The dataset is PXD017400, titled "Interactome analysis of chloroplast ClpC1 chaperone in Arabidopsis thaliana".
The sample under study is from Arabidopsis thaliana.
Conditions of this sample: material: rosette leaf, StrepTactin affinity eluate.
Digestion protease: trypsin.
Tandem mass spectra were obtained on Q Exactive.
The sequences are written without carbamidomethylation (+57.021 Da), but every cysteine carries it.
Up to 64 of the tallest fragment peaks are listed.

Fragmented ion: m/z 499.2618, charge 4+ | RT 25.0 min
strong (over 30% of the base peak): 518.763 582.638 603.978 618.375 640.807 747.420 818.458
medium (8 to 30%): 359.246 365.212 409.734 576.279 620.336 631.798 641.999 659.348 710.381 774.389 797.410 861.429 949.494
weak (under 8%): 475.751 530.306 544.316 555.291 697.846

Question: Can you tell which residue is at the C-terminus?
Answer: That is arginine (R).

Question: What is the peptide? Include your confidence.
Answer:
1) AIM[Oxidation]RLLEDSMAEKMLAR (near certain, 99%)

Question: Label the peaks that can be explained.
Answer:
359.246 → y3
365.212 → y6-18^2
409.734 → y7^2
518.763 → y9^2
576.279 → y10^2
603.978 → y15^3
618.375 → y5
631.798 → y11-18^2
640.807 → y11^2
747.420 → y6
818.458 → y7
949.494 → y8

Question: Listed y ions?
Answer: y3, y5, y6, y7, y8, y9, y10, y11 and y15.

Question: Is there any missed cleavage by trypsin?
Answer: Missed cleavages: 2; C-terminal to R4 and K13.